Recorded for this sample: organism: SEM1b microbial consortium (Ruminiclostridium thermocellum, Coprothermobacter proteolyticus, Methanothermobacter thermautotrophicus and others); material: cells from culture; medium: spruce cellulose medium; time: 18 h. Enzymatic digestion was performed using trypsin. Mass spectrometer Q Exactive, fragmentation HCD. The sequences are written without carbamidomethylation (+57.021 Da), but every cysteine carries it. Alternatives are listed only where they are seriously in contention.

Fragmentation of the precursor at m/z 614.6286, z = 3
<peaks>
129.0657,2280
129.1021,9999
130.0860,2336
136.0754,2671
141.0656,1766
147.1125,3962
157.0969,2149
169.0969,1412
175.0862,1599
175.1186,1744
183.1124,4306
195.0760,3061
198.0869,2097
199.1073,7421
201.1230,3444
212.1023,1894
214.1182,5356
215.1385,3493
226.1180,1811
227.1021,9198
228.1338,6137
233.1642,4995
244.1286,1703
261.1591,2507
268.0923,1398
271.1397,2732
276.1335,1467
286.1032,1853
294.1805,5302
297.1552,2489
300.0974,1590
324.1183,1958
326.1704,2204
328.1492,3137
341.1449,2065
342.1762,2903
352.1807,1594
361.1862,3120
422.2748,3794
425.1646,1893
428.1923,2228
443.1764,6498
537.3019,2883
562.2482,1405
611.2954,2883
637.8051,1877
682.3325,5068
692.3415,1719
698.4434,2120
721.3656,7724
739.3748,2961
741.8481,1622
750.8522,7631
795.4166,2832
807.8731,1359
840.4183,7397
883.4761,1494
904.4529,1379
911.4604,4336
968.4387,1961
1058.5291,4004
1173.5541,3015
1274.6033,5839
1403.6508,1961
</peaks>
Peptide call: AGVNPETDFATW(ox)DKFK [0.90]
Molecular formula: C84H120N20O27; Calculated mass: 1840.8632 Da; Source protein: Extracellular solute-binding protein family 1 (Cthe_1020, A3DE73); Location: 177-192; Precursor neutral mass: 1840.864 Da
Explained peaks:
- y1, 147.1125
- y2, 294.1805
- y3, 422.2748
- y4, 537.3019
- y5, 739.3748
- y6, 840.4183
- y7, 911.4604
- y8, 1058.5291
- y9, 1173.5541
- y10, 1274.6033
- y10(2+), 637.8051
- y11, 1403.6508
- y12(2+), 750.8522
- y13(2+), 807.8731
- b2, 129.0657
- b3, 228.1338
- b4, 342.1762
- y1-18, 129.1021
- y1-17, 130.0860
- y5-18, 721.3656
- y5-18(2+), 361.1862
- y12-18(2+), 741.8481
- internal GVN, 271.1397
- internal PET, 328.1492
- internal NPE, 341.1449
- internal PETD, 443.1764